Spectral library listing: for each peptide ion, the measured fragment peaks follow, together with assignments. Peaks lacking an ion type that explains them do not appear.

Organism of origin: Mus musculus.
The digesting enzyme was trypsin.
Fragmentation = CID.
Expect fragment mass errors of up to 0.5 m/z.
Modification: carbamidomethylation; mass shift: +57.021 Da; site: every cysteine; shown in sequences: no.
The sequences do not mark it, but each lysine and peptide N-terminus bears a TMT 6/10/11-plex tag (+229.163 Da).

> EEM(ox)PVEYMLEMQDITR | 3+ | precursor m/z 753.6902
[276.20]=288 (y2)
[389.27]=122 (y3)
[504.34]=423 (y4)
[505.27]=95 (y4 M+1)
[562.48]=368 (b7++)
[628.09]=752 (b8++)
[632.43]=306 (y5)
[633.49]=135 (y5 M+1)
[635.40]=131 (b3)
[650.58]=97 (y10++)
[684.58]=999 (b9++)
[732.26]=102 (b4)
[814.76]=543 (b11++)
[831.42]=116 (b5)
[878.64]=113 (b12++)
[892.47]=217 (y7)
[893.50]=103 (y7 M+1)
[936.32]=362 (b13++)
[960.56]=221 (b6)
[992.76]=852 (b14++)
[1005.51]=105 (y8)
[1043.24]=641 (b15++)
[1123.68]=147 (b7)
[1124.57]=85 (b7 M+1)
[1254.64]=108 (b8)
[1255.57]=92 (b8 M+1)
Chance of being right: 99%

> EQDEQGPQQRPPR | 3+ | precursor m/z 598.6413
[331.26]=66 (a1)
[351.22]=59 (y3-H2O)
[352.27]=60 (y3-NH3)
[359.25]=211 (b1)
[369.30]=523 (y3)
[370.32]=66 (y3 M+1)
[439.88]=86 (y7++)
[458.76]=57 (b6++)
[468.32]=153 (y8++)
[487.37]=313 (b2)
[508.38]=133 (y4-NH3)
[532.36]=999 (y9++)
[584.36]=187 (b3-H2O)
[593.08]=448 (precursor-H2O+++)
[636.42]=114 (y5-NH3)
[654.56]=84 (y11++)
[713.40]=458 (b10++ or b4-H2O)
[718.70]=186 (y12++)
[731.43]=498 (b4)
[732.44]=136 (b4 M+1)
[764.56]=77 (y6-NH3)
[859.46]=243 (b5)
[861.54]=95 (y7-NH3)
[916.46]=213 (b6)
[917.46]=84 (b6 M+1)
[918.52]=157 (y8-NH3)
Chance of being right: 99%

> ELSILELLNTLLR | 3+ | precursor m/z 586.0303
[288.20]=311 (y2)
[457.93]=273 (b6++)
[472.50]=94 (b2)
[502.46]=298 (y4)
[514.49]=999 (b7++)
[571.06]=841 (b8++)
[580.34]=707 (precursor-H2O+++)
[598.44]=135 (y5-H2O)
[616.44]=578 (y5)
[672.46]=171 (b4)
[678.65]=136 (b10++)
[726.04]=696 (b11-H2O++)
[729.54]=166 (y6)
[735.14]=399 (b11++)
[791.58]=554 (b12++)
[842.65]=151 (y7)
Chance of being right: 99%

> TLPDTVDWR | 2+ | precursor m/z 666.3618
[331.21]=44 (b1)
[343.19]=21 (y2-H2O)
[344.20]=37 (y2-NH3)
[361.22]=835 (y2)
[362.13]=33 (y2 M+1)
[444.36]=123 (b2)
[656.40]=198 (b4)
[676.40]=143 (y5)
[739.41]=23 (b5-H2O)
[856.52]=32 (b6)
[888.49]=58 (y7)
[953.63]=36 (b7-H2O)
[971.60]=999 (b7)
[972.62]=102 (b7 M+1)
[1001.54]=31 (y8)
[1157.66]=18 (b8)
Chance of being right: 98%